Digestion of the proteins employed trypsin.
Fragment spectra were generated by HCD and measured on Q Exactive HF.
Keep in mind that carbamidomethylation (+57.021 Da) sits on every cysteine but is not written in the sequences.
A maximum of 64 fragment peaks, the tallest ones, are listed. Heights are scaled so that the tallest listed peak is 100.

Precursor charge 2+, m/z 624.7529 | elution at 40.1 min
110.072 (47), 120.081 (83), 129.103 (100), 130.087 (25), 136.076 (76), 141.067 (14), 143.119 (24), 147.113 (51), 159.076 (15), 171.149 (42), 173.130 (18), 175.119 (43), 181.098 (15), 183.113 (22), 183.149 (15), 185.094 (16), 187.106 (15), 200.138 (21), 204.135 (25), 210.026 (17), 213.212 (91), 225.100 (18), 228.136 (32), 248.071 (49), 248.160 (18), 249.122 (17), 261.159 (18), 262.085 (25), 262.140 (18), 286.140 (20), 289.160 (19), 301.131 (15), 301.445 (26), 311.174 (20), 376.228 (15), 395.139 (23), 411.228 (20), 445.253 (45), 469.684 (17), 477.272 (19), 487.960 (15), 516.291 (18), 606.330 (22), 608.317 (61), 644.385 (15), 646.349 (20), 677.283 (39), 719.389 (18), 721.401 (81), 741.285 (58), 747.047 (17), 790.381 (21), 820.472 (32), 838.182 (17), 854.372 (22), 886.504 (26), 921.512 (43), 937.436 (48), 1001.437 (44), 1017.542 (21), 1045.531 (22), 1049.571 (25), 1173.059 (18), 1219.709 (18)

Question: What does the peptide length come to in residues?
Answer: Length: 9 residues.

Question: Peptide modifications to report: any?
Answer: Yes. Mods: oxidation on M6.

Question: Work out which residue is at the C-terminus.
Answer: Residue: arginine (R).

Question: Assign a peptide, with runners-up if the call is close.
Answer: SCFLCM[+15.9949]VCR, probability 98%

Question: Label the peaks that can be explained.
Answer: 175.119 is y1 | 741.285 is y5 | 854.372 is y6 | 1001.437 is y7 | 248.071 is b2 | 395.139 is b3 | 677.283 is y5-CH4SO | 937.436 is y7-CH4SO | 120.081 is F immonium
Apparently also in the isolation window: VVQTVLYGVGGR/2 at m/z 624.36, with 289.160 is y3 | 445.253 is y5 | 608.317 is y6 | 721.401 is y7 | 820.472 is y8 | 921.512 is y9 | 1049.571 is y10